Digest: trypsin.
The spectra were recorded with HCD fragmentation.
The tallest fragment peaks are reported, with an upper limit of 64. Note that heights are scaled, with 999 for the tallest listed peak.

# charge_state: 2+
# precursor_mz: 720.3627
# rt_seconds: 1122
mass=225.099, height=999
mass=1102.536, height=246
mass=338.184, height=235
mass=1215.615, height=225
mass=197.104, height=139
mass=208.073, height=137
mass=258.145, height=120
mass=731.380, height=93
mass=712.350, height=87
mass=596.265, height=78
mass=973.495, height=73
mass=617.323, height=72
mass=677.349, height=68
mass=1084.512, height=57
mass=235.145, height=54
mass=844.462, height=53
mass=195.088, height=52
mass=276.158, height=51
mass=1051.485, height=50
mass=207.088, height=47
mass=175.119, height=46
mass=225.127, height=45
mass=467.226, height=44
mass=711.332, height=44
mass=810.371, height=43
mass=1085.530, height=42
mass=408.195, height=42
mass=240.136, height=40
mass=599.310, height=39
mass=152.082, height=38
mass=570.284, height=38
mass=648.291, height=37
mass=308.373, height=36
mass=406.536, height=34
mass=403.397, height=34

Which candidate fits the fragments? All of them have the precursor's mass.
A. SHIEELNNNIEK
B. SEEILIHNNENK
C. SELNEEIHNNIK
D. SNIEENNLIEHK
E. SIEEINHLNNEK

Candidate A.

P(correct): 99%
Interpreted peaks:
276.158,y2
617.323,y5
731.380,y6
844.462,y7
973.495,y8
1102.536,y9
1215.615,y10
225.099,b2
338.184,b3
467.226,b4
596.265,b5
1051.485,b9
258.145,y2-H2O
599.310,y5-H2O
1084.512,y9-H2O
1085.530,y9-NH3
207.088,b2-H2O
197.104,a2